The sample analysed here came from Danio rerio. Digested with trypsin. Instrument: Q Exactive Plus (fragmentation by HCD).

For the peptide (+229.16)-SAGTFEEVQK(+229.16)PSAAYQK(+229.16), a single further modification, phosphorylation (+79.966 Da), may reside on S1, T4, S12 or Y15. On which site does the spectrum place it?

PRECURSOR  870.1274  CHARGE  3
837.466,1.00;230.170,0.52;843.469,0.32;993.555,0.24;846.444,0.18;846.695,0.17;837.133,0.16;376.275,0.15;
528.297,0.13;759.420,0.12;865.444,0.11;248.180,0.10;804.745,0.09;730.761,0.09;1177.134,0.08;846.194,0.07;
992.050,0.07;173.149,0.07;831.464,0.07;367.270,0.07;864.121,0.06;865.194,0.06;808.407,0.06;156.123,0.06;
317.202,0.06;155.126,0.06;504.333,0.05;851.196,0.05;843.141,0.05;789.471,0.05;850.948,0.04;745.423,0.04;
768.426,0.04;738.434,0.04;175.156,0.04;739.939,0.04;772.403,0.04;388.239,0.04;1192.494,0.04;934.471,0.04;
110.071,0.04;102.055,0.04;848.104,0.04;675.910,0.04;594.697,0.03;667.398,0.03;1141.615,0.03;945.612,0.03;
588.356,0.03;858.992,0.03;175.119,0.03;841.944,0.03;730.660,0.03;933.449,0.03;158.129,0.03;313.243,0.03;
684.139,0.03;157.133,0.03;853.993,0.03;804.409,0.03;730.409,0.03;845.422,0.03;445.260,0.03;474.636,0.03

Fits T4, not S1: b1 at 317.202, b2 at 388.239 and b3 at 445.260. Judged by b10²⁺ at 808.407, y13²⁺ at 992.050 and y7 at 993.555, the fit is to T4 and not to S12. Judged by b10²⁺ at 808.407, y13²⁺ at 992.050 and y7 at 993.555, the fit is to T4 and not to Y15. Answer: T4 ((+229.16)-SAGT(+79.97)FEEVQK(+229.16)PSAAYQK(+229.16)).

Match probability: 99%
Fragment assignments: immonium E 102.055; intact tag 230.170; b1 317.202; y1 376.275; b2 388.239; b3 445.260; y2 504.333; b4-H3PO4 528.297; y3 667.398; y8²⁺ 675.910; y4 738.434; y9²⁺ 739.939; b10-H3PO4²⁺ 759.420; y10²⁺ 789.471; b6-H3PO4 804.409; b10²⁺ 808.407; precursor-H3PO4³⁺ 837.466; y11²⁺ 853.993; precursor-H2O³⁺ 864.121; b7-H3PO4 933.449; y13²⁺ 992.050; y7 993.555